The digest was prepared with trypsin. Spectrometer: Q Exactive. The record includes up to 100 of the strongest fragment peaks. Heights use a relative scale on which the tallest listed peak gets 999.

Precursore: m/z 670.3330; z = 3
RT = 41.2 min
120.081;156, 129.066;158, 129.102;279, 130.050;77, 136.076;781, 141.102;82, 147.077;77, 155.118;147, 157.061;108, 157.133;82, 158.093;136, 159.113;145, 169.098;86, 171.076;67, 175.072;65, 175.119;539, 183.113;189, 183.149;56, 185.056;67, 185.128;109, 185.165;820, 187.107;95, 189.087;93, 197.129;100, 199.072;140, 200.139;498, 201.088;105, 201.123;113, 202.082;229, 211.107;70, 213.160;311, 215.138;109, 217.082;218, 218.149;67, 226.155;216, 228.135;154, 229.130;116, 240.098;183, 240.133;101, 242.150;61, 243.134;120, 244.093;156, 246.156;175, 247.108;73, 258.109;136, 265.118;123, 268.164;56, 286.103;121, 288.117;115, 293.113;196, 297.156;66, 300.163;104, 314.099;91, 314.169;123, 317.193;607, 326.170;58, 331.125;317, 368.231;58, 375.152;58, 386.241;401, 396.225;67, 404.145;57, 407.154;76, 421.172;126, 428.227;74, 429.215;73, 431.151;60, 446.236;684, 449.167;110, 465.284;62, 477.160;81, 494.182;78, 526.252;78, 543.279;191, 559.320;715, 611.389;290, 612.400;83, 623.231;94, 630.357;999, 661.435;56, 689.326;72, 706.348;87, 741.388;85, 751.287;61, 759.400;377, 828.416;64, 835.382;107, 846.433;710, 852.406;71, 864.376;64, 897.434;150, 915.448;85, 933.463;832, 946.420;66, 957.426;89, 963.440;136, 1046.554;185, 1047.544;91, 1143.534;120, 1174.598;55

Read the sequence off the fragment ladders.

In neutral form, the 3+ precursor at m/z 670.3330 has a mass of 2007.977 Da.

y-ion series, C-terminus onward, starting at 19.018 (water plus a proton):
y1 175.119: +156.101 = R
y2 246.156: +71.037 = A
y3 317.193: +71.037 = A
y4 446.236: +129.043 = E
y5 559.320: +113.084 = L/I
y6 630.357: +71.037 = A
y7 759.400: +129.043 = E
y8 846.433: +87.033 = S
y9 933.463: +87.030 = S
y10 1046.554: +113.091 = L/I
y11 1174.598: +128.044 = Q
Intact peptide (MH+) less the final y ion: 834.39 = an open gap

In the b series, reading runs from the N-terminus and begins at a proton (1.007):
b2 213.160: +212.153 = possibly L/I + V
b ion 543.279: +330.119 = an open gap
b ion 706.348: +163.069 = Y
b ion 835.382: +129.034 = E
b ion 963.440: +128.058 = Q

The steps fix [gap 212.153][gap 330.119]YEQLSSEALEAAR, where a mass stands for residues that they leave open. I and L are not distinguished.

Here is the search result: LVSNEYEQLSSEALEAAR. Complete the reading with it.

The gap of 212.153 is LV, calculated 212.152.
The gap of 330.119 is SNE, calculated 330.118.
Total: 2007.975 Da calculated, 2007.977 Da from the precursor.

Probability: 0.99
Assigned peaks: y1 +R (175.12), y2 +A (246.16), y3 +A (317.19), y4 +E (446.24), y5 +L (559.32), y6 +A (630.36), y7 +E (759.40), y8 +S (846.43), y9 +S (933.46), y10 +L (1046.55), y11 +Q (1174.60), b2 +LV (213.16), b5 +SNE (543.28), b6 +Y (706.35), b7 +E (835.38), b8 +Q (963.44), y1-NH3 (158.09), y2-NH3 (229.13), y3-NH3 (300.16), y4-H2O (428.23), y7-H2O (741.39), y8-H2O (828.42), y9-H2O (915.45), b4-H2O (396.23), b5-NH3 (526.25), b8-NH3 (946.42), a2 (185.17), internal SS-CO (147.08), internal SS-H2O (157.06), internal AL-CO (157.13), internal VS-CO (159.11), internal VS-H2O (169.10), internal SS (175.07), internal LS-H2O (183.11), internal AL (185.13), internal VS (187.11), internal SE-CO (189.09), internal SE-H2O (199.07), internal EA (201.09), internal LS (201.12), internal SN (202.08), internal LE-CO (215.14), internal SE (217.08), internal EQ-H2O (240.10), internal QL (242.15), internal LE (243.13), internal NE (244.09), internal EQ (258.11), internal EY-CO (265.12), internal SEA (288.12), internal EY (293.11), internal EAL (314.17), internal SNE (331.13), internal SSEA (375.15), internal NEY (407.15), internal YEQ (421.17), immonium Y (136.08)